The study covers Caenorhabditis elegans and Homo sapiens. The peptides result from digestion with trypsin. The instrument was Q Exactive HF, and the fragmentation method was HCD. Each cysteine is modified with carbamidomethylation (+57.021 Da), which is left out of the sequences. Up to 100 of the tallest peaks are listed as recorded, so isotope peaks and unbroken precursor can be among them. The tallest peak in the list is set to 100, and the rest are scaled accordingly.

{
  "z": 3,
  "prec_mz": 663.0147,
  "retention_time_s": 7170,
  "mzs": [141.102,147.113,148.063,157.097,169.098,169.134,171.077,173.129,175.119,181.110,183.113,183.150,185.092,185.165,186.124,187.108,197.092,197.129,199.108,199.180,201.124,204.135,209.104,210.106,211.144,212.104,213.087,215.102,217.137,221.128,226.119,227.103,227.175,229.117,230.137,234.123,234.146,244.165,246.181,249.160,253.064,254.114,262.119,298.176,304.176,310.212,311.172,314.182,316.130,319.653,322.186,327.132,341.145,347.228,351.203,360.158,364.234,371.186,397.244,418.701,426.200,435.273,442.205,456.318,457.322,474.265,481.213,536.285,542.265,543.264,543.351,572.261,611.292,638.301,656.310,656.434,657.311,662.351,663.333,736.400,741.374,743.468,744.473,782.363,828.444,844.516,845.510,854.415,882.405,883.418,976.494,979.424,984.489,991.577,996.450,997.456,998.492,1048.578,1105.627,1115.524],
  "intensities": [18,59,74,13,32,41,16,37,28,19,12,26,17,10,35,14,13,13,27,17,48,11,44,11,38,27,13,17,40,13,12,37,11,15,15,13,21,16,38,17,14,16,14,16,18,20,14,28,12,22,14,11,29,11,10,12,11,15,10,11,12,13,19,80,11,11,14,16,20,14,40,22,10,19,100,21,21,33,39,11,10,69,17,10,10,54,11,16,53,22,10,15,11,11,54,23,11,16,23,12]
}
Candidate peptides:
  [Acetyl]-ATGNRNPENFTSLSPIVK (high)
Modified residues: acetylation on the N-terminus | Calculated mass: 1986.0171 Da | Error: +2.6 ppm | Intensity explained: 41% | Protein's organism: Caenorhabditis elegans | Measured neutral mass: 1986.022 Da | Stretches of unproven order: A1-T2, G3-R5, P7-E8, P15-I16
Fragment ions:
mz,ion
147.113,y1
187.108,a2
197.092,b2-H2O
215.102,b2
246.181,y2
254.114,b3-H2O
298.176,LSP internal
310.212,PIV internal
319.653,b6-H2O++
341.145,NPE internal
397.244,SPIV internal
456.318,y4
457.322,y4 isotope
542.265,b5
543.264,b5 isotope
543.351,y5
572.261,b10++
638.301,b6-H2O
656.310,b6
656.434,y6
657.311,b6 isotope
743.468,y7
744.473,y7 isotope
844.516,y8
854.415,a8
882.405,b8
979.424,b9-NH3
991.577,y9
996.450,b9
997.456,b9 isotope
1105.627,y10